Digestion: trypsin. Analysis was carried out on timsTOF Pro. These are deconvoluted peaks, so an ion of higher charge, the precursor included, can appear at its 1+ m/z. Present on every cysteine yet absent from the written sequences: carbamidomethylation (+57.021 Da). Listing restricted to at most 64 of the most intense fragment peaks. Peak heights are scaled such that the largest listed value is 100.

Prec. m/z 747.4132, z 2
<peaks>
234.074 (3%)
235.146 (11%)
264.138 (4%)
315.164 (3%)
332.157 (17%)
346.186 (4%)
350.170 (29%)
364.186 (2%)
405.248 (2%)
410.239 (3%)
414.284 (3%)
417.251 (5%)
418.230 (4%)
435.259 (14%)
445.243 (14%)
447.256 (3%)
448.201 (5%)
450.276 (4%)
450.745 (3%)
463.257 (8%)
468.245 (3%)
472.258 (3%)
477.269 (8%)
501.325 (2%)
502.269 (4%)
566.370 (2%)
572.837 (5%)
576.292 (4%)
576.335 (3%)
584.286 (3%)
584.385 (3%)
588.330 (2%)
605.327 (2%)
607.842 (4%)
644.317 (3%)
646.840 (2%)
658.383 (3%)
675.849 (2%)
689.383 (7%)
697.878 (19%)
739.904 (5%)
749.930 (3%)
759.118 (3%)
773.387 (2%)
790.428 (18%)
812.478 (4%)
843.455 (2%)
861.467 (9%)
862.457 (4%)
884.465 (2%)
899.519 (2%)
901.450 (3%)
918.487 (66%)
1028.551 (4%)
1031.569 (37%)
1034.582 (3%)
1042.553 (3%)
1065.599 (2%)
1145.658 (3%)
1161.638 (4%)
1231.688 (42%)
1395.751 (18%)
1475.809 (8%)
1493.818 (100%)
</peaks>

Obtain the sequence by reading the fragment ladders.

Precursor m/z = 747.4132, charge = 2+, neutral mass = 1492.812 Da.

The y ladder begins at 19.018 (water plus a proton) and is read from the C-terminus:
y 448.201: +429.183 = a gap of unknown composition
y 576.292: +128.091 = K
y 689.383: +113.091 = L/I
y 790.428: +101.045 = T
y 861.467: +71.039 = A
y 918.487: +57.020 = G
y 1031.569: +113.082 = L/I
y 1231.688: +200.119 = perhaps L/I + S, or T + V (order unknown)
Beyond the last y ion, up to the whole peptide (MH+): 262.13 = perhaps V + Y (order unknown)

With a proton (1.007) as the starting point, the b ladder from the N-terminus reads:
b 350.170: +349.163 = a gap of unknown composition
b 463.257: +113.087 = L/I
b 576.335: +113.078 = L/I
b 1161.638: +585.303 = a gap of unknown composition
(MH+ - H2O) less the final b ion: 314.17 = perhaps K + W (order unknown)

Joining the ladders at b 350.170 and y 1231.688: 87.03 = S
Joining the ladders at b 1161.638 and y 448.201: 115.01 = D

The steps fix {262.13}SLLGATLKD{314.17}, where a mass stands for residues that they leave open. L stands for leucine or isoleucine, which have the same mass.

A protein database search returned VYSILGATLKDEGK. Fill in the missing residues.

Gap 262.13 -> VY (262.132)
Gap 314.17 -> EGK (314.159)
Whole peptide: calculated 1492.814 Da, measured 1492.812.

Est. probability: 0.99
Assignments: 235.146 = a2, 315.164 = y3-H2O, 332.157 = b3-H2O, 350.170 = b3, 364.186 = internal YSI, 435.259 = a4, 445.243 = b4-H2O, 448.201 = y4, 450.745 = y9-H2O 2+, 463.257 = b4, 477.269 = internal YSIL, 572.837 = y11 2+, 576.292 = y5, 576.335 = b5, 607.842 = y12-NH3 2+, 689.383 = y6, 697.878 = y13 2+, 790.428 = y7, 843.455 = y8-H2O, 861.467 = y8, 901.450 = y9-NH3, 918.487 = y9, 1031.569 = y10, 1161.638 = b11, 1231.688 = y12, 1493.818 = parent